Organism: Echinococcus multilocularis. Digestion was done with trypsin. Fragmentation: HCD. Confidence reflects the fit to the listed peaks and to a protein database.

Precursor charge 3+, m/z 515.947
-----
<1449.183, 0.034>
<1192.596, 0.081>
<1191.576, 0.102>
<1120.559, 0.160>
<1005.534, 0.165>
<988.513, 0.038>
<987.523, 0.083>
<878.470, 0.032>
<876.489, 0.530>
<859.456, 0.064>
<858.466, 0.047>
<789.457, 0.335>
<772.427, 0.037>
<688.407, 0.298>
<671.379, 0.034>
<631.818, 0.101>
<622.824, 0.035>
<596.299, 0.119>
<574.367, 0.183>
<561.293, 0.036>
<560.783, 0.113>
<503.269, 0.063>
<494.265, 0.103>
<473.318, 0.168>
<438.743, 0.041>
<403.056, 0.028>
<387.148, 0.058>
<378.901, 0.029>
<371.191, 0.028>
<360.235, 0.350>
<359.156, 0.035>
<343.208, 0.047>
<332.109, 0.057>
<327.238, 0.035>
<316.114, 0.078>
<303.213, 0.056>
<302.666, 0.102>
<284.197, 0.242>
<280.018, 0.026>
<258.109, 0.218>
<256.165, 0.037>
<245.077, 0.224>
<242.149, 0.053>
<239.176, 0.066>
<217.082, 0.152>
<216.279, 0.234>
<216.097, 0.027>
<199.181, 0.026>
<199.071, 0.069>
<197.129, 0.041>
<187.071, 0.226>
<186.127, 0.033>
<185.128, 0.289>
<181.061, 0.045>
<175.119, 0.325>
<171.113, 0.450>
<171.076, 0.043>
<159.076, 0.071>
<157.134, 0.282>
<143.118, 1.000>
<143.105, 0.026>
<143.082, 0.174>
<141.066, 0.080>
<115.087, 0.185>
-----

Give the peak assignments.
115.087  internal AA-28
143.082  internal AA
143.118  a2
157.134  internal LA-28
159.076  internal AD-28
171.113  b2
175.119  y1
185.128  internal LA
187.071  internal AD
199.071  internal ES-18
216.097  internal TN
217.082  internal ES
245.077  internal DE
256.165  internal LAA
258.109  internal AAD
284.197  b3
303.213  y2
316.114  internal ADE
332.109  internal DES
343.208  y3-17
360.235  y3
371.191  internal LAAD
387.148  internal AADE
438.743  y8^2+
473.318  y4
494.265  y9-18^2+
503.269  y9^2+
560.783  y10^2+
574.367  y5
596.299  y11^2+
631.818  y12^2+
671.379  y6-17
688.407  y6
772.427  y7-17
789.457  y7
859.456  y8-17
876.489  y8
987.523  y9-18
988.513  y9-17
1005.534  y9
1120.559  y10

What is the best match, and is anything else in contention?
- GLLAADESTNTIGKR (secure)

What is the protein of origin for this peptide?
Fructose-bisphosphate aldolase (FBPA, Q9GP32), residues 29 to 43 (other genes whose proteins hold it: 1).